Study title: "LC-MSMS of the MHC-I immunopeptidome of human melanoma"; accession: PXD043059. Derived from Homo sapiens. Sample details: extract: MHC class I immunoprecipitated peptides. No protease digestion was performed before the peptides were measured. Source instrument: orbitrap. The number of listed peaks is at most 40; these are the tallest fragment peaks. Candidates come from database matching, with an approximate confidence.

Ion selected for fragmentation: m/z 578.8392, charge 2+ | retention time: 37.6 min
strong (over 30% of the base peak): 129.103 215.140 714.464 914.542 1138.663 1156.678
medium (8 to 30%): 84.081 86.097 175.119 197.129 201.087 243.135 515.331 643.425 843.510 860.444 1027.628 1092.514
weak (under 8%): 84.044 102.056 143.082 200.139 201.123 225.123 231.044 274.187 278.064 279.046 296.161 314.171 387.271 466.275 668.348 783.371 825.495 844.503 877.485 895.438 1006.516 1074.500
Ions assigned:
y1	175.12
y2	274.19
y3	387.27
y4	515.33
y5	643.43
y6	714.46
y7	843.51
y8	914.54
y9	1027.63
b2	243.14
b3	314.17
y7-H2O	825.50
b2-H2O	225.12
b3-H2O	296.16
a1	102.06
a2	215.14
precursor	1156.68
AK internal	200.14
AE internal	201.09
Imm-E-H2O	84.04
Imm-K-NH3	84.08
Imm-L/I	86.10
Rank 1: EIAEAKQIVR (0.99)
Elemental formula: C50H89N15O16; Error: +2.3 ppm; Backbone bonds with an ion: 9 of 9; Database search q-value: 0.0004; Protein match: THO complex subunit 2 (THOC2, Q8NI27); Organism: Homo sapiens; Measured neutral mass: 1155.664 Da; Residues the ladder does not order: none